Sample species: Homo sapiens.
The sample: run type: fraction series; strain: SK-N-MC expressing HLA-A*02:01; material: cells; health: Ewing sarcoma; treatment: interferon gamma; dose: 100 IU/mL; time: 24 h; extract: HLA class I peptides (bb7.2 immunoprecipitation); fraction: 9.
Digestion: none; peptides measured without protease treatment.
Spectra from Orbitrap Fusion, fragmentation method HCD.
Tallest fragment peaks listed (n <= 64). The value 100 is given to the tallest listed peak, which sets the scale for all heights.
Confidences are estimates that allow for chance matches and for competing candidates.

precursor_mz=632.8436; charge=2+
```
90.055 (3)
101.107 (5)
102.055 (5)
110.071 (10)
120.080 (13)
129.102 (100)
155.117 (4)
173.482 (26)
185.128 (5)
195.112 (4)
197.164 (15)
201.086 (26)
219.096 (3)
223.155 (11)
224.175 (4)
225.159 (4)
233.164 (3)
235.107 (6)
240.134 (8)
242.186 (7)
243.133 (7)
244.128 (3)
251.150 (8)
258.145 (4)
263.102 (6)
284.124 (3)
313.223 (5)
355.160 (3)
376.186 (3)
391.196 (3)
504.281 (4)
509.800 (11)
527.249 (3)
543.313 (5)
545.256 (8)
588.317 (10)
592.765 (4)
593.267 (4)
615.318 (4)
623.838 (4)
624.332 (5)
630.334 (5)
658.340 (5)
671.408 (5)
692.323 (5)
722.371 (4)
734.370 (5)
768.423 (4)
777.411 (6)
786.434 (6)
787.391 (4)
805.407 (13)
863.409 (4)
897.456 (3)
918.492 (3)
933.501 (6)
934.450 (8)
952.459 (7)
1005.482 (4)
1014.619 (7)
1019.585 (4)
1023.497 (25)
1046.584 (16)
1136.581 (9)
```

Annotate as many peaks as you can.
* 90.055 = y1
* 219.096 = y2
* 722.371 = y6
* 952.459 = y8
* 1023.497 = y9
* 1136.581 = y10
* 242.186 = b2
* 313.223 = b3
* 543.313 = b5
* 671.408 = b6
* 786.434 = b7
* 933.501 = b8
* 1046.584 = b9
* 588.317 = b10^2+
* 201.086 = y2-H2O
* 934.450 = y8-H2O
* 1005.482 = y9-H2O
* 224.175 = b2-H2O
* 225.159 = b2-NH3
* 768.423 = b7-H2O
* 101.107 = a1
* 623.838 = parent-H2O^2+
* 624.332 = parent-NH3^2+
* 376.186 = int DFL
* 391.196 = int KDF
* 504.281 = int KDFL
* 102.055 = Imm-E
* 120.080 = Imm-F

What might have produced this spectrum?
KIATEKDFLEA, near certain

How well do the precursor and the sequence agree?
Against the calculated m/z of 632.8428, the error is +1.2 ppm.